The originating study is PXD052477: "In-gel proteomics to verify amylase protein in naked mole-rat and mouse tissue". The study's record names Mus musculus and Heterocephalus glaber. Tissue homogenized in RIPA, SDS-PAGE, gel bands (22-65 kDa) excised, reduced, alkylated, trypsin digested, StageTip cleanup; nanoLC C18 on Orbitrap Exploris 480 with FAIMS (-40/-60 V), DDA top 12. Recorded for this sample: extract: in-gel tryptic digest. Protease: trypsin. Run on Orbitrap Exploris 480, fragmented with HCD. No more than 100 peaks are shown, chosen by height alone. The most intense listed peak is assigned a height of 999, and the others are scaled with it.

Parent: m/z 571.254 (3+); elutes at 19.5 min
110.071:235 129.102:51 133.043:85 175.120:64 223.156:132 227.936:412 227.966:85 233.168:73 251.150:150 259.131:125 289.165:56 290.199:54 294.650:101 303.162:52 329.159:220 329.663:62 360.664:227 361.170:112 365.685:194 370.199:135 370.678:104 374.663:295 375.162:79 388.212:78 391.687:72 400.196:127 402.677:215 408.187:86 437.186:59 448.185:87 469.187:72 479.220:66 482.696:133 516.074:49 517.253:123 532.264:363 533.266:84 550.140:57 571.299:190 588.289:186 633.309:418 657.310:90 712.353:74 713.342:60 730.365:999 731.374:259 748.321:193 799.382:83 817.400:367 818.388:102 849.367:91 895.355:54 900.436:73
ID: HIHEAC[Carbamidomethyl]M[Oxidation]SPTGWNR
Confidence in the match: firm
Modified residues: carbamidomethylation on C6 and oxidation on M7 | Chemical formula: C71H106N24O22S2 | Theoretical neutral mass: 1710.7355 Da | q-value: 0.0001 | Neutral mass: 1710.740 Da
Matched peaks:
175.120 y1 +R
289.165 y2 +N
532.264 y4 +GW
633.309 y5 +T
730.365 y6 +P
365.685 y6++
817.400 y7 +S
251.150 b2 +HI
388.212 b3 +H
517.253 b4 +E
259.131 b4++
588.289 b5 +A
294.650 b5++
748.321 b6 +C[Carbamidomethyl]
374.663 b6++
895.355 b7 +M[Oxidation]
448.185 b7++
712.353 y6-H2O
713.342 y6-NH3
799.382 y7-H2O
400.196 y7-H2O++
900.436 y8-CH4SO
370.199 b3-H2O
482.696 b8-H2O++
223.156 a2
110.071 Imm-H
133.043 Imm-C(cam)
375.162 b6++ isotope
533.266 y4 isotope
731.374 y6 isotope